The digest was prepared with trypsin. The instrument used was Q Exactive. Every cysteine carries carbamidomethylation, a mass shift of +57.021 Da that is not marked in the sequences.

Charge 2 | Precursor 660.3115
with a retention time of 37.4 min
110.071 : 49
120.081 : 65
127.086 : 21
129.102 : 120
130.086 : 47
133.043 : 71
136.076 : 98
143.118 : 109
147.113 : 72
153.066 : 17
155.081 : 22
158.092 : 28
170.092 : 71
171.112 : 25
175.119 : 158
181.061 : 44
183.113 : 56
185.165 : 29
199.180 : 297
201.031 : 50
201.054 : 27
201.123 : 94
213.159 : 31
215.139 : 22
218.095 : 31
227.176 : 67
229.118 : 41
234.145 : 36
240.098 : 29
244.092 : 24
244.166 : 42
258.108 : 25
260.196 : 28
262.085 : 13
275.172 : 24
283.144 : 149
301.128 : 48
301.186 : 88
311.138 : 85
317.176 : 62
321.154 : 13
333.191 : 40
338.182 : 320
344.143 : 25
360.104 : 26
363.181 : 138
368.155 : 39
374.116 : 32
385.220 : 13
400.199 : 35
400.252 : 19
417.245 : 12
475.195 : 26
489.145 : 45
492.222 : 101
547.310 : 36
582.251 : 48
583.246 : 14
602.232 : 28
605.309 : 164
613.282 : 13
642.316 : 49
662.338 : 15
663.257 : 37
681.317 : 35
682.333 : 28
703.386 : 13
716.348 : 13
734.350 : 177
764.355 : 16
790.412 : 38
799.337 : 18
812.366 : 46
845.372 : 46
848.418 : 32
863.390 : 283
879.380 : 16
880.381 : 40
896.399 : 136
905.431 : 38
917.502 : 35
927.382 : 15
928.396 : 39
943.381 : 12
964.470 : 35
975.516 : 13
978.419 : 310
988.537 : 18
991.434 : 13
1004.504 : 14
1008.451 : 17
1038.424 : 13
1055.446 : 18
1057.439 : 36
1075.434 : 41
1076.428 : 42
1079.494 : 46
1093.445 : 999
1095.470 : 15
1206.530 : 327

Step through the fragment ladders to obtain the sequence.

Neutral precursor mass: 1318.608 Da, from m/z 660.3115 at charge 2+.

From a start of water plus a proton (19.018), the y ions read from the C-terminal end:
y1 175.119: +156.101 = R
y3 363.181: +188.062 = a gap that could be G + M, or S + T
y4 492.222: +129.041 = E
y5 605.309: +113.087 = L/I
y6 734.350: +129.041 = E
y7 863.390: +129.040 = E
y8 978.419: +115.029 = D
y9 1093.445: +115.026 = D
y10 1206.530: +113.085 = L/I
MH+ minus the last y ion: 113.09 = L/I

What the steps support is LLDDEELE[gap 188.062]R; they leave the rest open. Leu and Ile weigh the same, so both are written L.

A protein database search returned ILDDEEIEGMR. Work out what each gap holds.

188.062 Da is GM, whose residues add up to 188.062.
Its calculated mass is 1318.607 Da, and the precursor gives 1318.608.

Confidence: 99%
Peak annotations:
158.092,y1-NH3
175.119,y1
199.180,a2
201.123,internal-LD-CO
227.176,b2
229.118,internal-LD
344.143,internal-LDD
360.104,internal-DDE
363.181,y3
374.116,internal-DEE
475.195,y4-NH3
489.145,internal-DDEE
492.222,y4
605.309,y5
734.350,y6
863.390,y7
978.419,y8
1075.434,y9-H2O
1076.428,y9-NH3
1093.445,y9
1206.530,y10
Probable co-eluting peptide: NM[Oxidation]QDMVEDYR, 2+, precursor 658.77. Ions: b2 262.085, y2 338.182, y4 582.251, y5 681.317, y7 927.382, y8 1055.446